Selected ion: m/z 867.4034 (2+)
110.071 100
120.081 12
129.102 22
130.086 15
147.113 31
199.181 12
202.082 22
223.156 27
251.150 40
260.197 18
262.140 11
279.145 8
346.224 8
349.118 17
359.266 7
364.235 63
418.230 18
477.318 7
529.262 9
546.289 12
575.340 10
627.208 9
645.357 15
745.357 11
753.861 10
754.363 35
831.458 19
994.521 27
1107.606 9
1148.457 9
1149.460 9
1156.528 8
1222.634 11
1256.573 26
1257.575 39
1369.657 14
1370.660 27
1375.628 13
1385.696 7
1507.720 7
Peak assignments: 147.113 -> y1 +K; 262.140 -> y2 +D; 418.230 -> y4 +GV; 546.289 -> y5 +Q; 645.357 -> y6 +V; 831.458 -> y8 +SV; 994.521 -> y9 +Y; 1107.606 -> y10 +I; 1222.634 -> y11 +D; 1385.696 -> y12 +Y; 202.082 -> b3 +SGG; 349.118 -> b4 +M(+15.99); 627.208 -> b6 +YD; 129.102 -> y1-18; 130.086 -> y1-17; 529.262 -> y5-17
Proposed sequence: SGGM(+15.99)YDIYSVVQGVDK, very likely, 90%
Molecular formula: C75H116N18O27S | Error: -3.2 ppm | Matched intensity: 33% | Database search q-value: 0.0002 | Neutral mass: 1732.792 Da | Cleavage: one end was not made by the enzyme

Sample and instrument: Protein cleavage by trypsin. Fragmentation mode: HCD.